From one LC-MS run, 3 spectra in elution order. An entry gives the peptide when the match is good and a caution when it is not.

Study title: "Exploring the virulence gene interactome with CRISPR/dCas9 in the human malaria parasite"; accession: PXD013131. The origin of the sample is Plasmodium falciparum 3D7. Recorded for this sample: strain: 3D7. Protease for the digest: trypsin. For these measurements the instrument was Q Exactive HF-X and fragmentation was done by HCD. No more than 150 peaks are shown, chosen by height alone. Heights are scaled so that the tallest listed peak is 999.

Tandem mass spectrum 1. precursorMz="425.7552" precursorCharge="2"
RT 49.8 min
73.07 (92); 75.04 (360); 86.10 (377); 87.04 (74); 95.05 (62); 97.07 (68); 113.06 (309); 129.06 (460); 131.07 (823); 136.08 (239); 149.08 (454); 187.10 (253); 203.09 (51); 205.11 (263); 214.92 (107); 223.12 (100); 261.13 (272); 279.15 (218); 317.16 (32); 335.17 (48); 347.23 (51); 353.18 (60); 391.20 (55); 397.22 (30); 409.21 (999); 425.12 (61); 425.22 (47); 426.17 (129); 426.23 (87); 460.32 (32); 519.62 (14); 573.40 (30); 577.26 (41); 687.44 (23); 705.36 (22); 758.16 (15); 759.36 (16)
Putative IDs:
* YNIISLK, moderate, 80%
* YNILSIK, very low, 5%
Peaks accounted for for the leading candidate:
m/z 86.10: Imm-L/I
m/z 136.08: Imm-Y
m/z 347.23: y3
m/z 391.20: b3
m/z 460.32: y4
m/z 573.40: y5
m/z 687.44: y6

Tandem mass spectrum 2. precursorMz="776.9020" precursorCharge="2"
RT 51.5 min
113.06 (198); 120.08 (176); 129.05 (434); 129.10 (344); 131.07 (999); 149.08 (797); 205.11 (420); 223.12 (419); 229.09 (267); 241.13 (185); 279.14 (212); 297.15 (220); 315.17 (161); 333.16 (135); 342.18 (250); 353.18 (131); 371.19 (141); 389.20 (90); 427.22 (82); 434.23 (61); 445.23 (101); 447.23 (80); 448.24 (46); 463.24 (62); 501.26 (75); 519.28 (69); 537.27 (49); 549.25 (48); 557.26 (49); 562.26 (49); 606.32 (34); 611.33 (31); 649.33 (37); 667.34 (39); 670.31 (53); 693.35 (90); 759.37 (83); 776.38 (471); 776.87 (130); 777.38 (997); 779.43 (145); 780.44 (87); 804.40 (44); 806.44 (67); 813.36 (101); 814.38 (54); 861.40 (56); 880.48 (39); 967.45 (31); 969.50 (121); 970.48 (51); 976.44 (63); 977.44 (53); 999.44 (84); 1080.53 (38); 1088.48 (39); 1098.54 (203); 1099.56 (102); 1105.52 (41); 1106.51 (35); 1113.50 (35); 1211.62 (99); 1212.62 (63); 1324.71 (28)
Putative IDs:
* NNLIEYISSTDRK, high, 90%
Modified residues: none; Elemental formula: C66H109N19O24; Calculated monoisotopic mass: 1551.7893 Da; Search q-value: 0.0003; Stretches of unproven order: S9-K13
Peaks accounted for:
m/z 129.10: y1-18
m/z 229.09: b2
m/z 342.18: b3
m/z 606.32: y5
m/z 693.35: y6
m/z 806.44: y7
m/z 969.50: y8
m/z 1080.53: y9-18
m/z 1098.54: y9
m/z 1211.62: y10
m/z 1212.62: y10 M+1
m/z 1324.71: y11

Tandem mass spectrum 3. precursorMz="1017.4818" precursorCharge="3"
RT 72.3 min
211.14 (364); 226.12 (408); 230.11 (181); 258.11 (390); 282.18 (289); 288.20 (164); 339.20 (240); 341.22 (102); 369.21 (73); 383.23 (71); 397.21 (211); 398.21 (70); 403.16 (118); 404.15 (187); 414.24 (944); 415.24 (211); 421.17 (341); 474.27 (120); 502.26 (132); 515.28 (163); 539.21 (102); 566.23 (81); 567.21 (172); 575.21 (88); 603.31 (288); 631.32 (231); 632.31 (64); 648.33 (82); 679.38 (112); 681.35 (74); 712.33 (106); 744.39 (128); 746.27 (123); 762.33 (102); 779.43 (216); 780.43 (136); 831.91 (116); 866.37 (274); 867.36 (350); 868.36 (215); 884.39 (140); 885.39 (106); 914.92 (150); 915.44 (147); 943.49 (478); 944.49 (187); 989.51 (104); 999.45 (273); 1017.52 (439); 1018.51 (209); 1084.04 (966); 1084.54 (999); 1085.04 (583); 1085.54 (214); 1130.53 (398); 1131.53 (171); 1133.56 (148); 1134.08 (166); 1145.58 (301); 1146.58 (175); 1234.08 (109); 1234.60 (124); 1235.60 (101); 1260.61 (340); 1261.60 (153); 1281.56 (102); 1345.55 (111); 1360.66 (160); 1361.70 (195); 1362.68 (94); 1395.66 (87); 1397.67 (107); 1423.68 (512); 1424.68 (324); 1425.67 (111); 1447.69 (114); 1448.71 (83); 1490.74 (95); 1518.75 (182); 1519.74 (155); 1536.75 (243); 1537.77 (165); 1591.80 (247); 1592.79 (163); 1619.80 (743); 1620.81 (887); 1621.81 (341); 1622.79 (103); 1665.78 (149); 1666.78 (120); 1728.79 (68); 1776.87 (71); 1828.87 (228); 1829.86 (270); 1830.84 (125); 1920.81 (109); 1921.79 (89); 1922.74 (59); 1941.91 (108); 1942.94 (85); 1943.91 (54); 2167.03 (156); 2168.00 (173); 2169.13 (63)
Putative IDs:
* QEYYSNVPQIYEIYDTTPKDEGELR, very high, 99%
Modified residues: none; Elemental formula: C136H200N32O48; Calculated monoisotopic mass: 3049.4193 Da; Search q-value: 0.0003; Stretches of unproven order: Q1-E2, S5-N6, P8-Q9, P18-D20, G22-E23, L24-R25
Peaks accounted for:
m/z 226.12: int PQ
m/z 230.11: a2
m/z 258.11: b2
m/z 288.20: y2
m/z 339.20: int PQI
m/z 403.16: b3-18
m/z 404.15: b3-17
m/z 421.17: b3
m/z 474.27: y4
m/z 502.26: int PQIY
m/z 566.23: b4-18
m/z 567.21: b4-17
m/z 603.31: y5
m/z 712.33: y12^2
m/z 744.39: int PQIYEI
m/z 866.37: b7-18
m/z 867.36: b7-17
m/z 868.36: b7-17 M+1
m/z 884.39: b7
m/z 885.39: b7 M+1
m/z 914.92: y15^2
m/z 943.49: y8
m/z 944.49: y8 M+1
m/z 1084.04: y18^2
m/z 1084.54: y18^2 M+1
m/z 1085.04: y18^2 M+2
m/z 1085.54: y18^2 M+3
m/z 1133.56: y19^2
m/z 1145.58: y10
m/z 1146.58: y10 M+1
m/z 1234.08: y21^2
m/z 1260.61: y11
m/z 1261.60: y11 M+1
m/z 1423.68: y12
m/z 1424.68: y12 M+1
m/z 1518.75: y13-18
m/z 1519.74: y13-18 M+1
m/z 1536.75: y13
m/z 1665.78: y14
m/z 1666.78: y14 M+1
m/z 1828.87: y15
m/z 1941.91: y16
m/z 2167.03: y18